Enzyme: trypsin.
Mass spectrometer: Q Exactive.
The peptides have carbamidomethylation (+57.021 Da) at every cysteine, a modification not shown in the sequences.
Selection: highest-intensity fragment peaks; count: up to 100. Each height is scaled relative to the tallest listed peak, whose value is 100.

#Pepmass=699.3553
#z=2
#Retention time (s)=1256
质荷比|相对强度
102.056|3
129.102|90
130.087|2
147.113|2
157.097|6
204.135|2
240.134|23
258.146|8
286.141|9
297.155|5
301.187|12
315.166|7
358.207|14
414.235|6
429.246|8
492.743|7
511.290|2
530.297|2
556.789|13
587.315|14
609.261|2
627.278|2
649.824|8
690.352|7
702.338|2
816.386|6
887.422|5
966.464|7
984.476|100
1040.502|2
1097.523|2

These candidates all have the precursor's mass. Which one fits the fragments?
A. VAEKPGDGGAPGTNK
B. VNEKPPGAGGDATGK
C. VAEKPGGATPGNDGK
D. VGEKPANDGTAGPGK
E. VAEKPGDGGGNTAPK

Answer: D
In terms of matched b and y ions, the counts are 4 for A, 3 for B, 4 for C, 20 for D and 5 for E.

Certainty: confident
Identified fragments: immonium E 102.056, a2 129.102, y1-NH3 130.087, y1 147.113, b2 157.097, y2 204.135, a3 258.146, b3 286.141, internal-GEK-H2O 297.155, y3 301.187, internal-GEK 315.166, y4 358.207, b4 414.235, y5 429.246, y11²⁺ 492.743, b5 511.290, y6 530.297, y12²⁺ 556.789, y7 587.315, y14²⁺ 649.824, prec-H2O²⁺ 690.352, y8 702.338, y9 816.386, y10 887.422, y11-H2O 966.464, y11 984.476, b11 1040.502, b12 1097.523